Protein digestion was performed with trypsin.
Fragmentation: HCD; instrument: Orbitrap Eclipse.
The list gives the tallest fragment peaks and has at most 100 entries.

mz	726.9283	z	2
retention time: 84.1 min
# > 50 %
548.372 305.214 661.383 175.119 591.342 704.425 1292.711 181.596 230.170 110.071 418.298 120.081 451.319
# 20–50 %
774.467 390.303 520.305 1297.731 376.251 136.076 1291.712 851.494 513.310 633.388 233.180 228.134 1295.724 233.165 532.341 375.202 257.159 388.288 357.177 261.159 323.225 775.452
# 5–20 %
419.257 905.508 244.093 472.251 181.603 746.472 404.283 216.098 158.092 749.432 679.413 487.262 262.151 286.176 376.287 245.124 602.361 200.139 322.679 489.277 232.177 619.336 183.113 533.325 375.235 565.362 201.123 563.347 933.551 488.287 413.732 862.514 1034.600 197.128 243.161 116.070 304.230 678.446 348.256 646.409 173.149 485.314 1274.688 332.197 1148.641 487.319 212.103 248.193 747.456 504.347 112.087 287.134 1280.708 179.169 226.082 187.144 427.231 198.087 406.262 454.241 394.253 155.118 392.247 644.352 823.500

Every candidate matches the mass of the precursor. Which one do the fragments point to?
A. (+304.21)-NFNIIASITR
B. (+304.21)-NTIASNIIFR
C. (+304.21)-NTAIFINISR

Best fit: C
Matching the b and y ions to the spectrum gives 3 for A, 9 for B and 14 for C.

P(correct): 99%
Peaks accounted for: imm. R-NH3 at 112.087; imm. F at 120.081; y(1)-NH3 at 158.092; y(1) at 175.119; y(2)-NH3 at 245.124; y(2) at 262.151; int TAI at 286.176; cleaved tag at 305.214; int AIF at 332.197; int FIN at 375.202; y(3) at 375.235; b(1) at 419.257; y(4)-NH3 at 472.251; int IFIN at 488.287; y(4) at 489.277; b(2) at 520.305; a(3) at 563.347; b(3) at 591.342; y(5) at 602.361; b(4) at 704.425; y(6) at 749.432; a(5) at 823.500; b(5) at 851.494; y(7) at 862.514; y(8) at 933.551; y(9) at 1034.600